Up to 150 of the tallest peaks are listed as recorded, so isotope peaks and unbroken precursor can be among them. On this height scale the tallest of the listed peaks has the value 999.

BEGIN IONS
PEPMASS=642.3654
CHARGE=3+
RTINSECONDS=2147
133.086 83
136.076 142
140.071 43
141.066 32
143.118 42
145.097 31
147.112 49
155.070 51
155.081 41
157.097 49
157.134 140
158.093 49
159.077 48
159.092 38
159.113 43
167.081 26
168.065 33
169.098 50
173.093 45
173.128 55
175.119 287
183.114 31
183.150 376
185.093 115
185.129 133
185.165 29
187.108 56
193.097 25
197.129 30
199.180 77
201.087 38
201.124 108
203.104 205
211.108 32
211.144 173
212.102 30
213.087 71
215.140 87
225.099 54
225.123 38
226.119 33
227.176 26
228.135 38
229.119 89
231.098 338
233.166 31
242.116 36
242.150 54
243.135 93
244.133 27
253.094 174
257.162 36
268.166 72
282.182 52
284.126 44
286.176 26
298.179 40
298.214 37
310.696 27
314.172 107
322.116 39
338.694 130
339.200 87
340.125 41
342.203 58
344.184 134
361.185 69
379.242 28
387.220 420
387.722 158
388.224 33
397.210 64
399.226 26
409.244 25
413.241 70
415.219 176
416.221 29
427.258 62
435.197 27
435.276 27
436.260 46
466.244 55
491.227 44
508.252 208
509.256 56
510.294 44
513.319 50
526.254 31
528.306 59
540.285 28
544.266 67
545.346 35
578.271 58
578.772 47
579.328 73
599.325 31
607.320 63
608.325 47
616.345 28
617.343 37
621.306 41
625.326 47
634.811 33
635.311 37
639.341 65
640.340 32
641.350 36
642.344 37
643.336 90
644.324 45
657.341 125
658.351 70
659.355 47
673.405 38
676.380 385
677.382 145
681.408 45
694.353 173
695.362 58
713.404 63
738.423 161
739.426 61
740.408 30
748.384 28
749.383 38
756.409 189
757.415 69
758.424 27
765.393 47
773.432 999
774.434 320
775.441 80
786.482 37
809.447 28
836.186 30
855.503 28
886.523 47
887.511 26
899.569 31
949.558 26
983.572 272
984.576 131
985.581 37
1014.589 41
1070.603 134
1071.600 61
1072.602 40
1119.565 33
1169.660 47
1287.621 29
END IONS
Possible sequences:
* TELAIEVVSPLPPLQYR, probability 99%
Modified residues: none
Chemical formula: C89H145N21O26
Theoretical neutral mass: 1924.0670 Da
Error: +3.8 ppm
Matched intensity: 66%
Organism: Nitrospira moscoviensis
Precursor neutral mass: 1924.074 Da
Peaks accounted for:
ion	m/z
y6	773.432
y6²⁺	387.220
y5	676.380
int(PL-CO)	183.150
b2	231.098
y6 isotope	774.434
y1	175.119
y8	983.572
a2	203.104
b7	756.409
b4	415.219
int(PL)	211.144
y6²⁺ isotope	387.722
y5 isotope	677.382
Imm-Y	136.076
int(LA-CO)	157.134
b3	344.184
y9	1070.603
int(LA)	185.129
y8 isotope	984.576
y5²⁺	338.694
b6	657.341
int(SP)	185.093
int(EV-CO)	201.124
int(ELA)	314.172
int(EL)	243.135
int(EV)	229.119
int(EL-CO)	215.140
y6 2nd isotope	775.441
y4	579.328
int(VVS-H2O)	268.166
b2-H2O	213.087
int(AIEV)	413.241
b7 isotope	757.415
b6-H2O	639.341
b4-H2O	397.210
int(ELAI)	427.258
y9 isotope	1071.600
b5	528.306
int(IEV)	342.203
int(VS)	187.108
y3	466.244
int(LQ)	242.150
int(VS-H2O)	169.098
y1-NH3	158.093
int(SP-CO)	157.097
y7	886.523
y10	1169.660
int(PPLQ)	436.260
b5-H2O	510.294
int(VS-CO)	159.113
int(SPL)	298.179
y9 2nd isotope	1072.602
int(EL-H2O)	225.123
y8 2nd isotope	985.581
int(LAI)	298.214
y6²⁺ 2nd isotope	388.224
int(EV-H2O)	211.108
b6-H2O isotope	640.340
int(PPLQY)	599.325
b4 isotope	416.221
b7 2nd isotope	758.424
int(VVS)	286.176
int(SP-H2O)	167.081
Probably mixed in: DHSIFTFHSTLPLAETASVFGER [z=4] - b2 253.094, b3 340.125, y3 361.185, y4 508.252, y5 607.320, y6 694.353, y7 765.393

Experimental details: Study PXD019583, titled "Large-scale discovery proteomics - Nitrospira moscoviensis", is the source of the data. The sample was prepared from Nitrospira moscoviensis. Experimental condition: strain: M-1; genome: NZ_CP011801.1; material: cells; medium: NOB mineral salts medium with nitrite; setting: membrane bioreactor, steady state; extract: membrane protein fraction (DDM solubilised). Protein digestion was performed with trypsin. Data were collected on Q Exactive.